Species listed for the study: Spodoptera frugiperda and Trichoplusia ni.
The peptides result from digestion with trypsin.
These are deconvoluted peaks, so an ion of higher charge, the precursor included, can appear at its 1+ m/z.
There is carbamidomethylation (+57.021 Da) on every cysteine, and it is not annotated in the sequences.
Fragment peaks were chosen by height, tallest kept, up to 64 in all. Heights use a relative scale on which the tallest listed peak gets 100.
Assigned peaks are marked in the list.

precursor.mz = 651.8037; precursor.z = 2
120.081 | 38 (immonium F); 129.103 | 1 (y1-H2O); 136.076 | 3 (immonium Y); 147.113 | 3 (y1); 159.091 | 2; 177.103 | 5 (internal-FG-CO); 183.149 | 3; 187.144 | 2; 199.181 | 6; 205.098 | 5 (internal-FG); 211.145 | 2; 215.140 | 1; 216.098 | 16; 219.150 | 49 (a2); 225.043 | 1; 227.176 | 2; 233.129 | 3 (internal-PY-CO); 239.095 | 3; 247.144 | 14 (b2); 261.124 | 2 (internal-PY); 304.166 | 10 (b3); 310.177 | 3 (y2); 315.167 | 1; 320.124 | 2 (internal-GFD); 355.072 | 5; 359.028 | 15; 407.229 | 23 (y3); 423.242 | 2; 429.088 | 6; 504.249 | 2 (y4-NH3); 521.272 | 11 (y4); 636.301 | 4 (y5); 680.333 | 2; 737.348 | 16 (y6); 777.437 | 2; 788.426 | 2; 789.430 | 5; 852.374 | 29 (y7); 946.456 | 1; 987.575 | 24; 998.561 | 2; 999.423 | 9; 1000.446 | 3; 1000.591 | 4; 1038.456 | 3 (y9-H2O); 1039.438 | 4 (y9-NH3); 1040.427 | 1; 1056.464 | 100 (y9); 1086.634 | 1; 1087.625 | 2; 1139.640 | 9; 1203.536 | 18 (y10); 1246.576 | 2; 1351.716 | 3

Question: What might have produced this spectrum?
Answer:
1. VFGFDTDNPYK [99%]

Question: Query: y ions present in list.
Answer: y1, y2, y3, y4, y5, y6, y7, y9 and y10.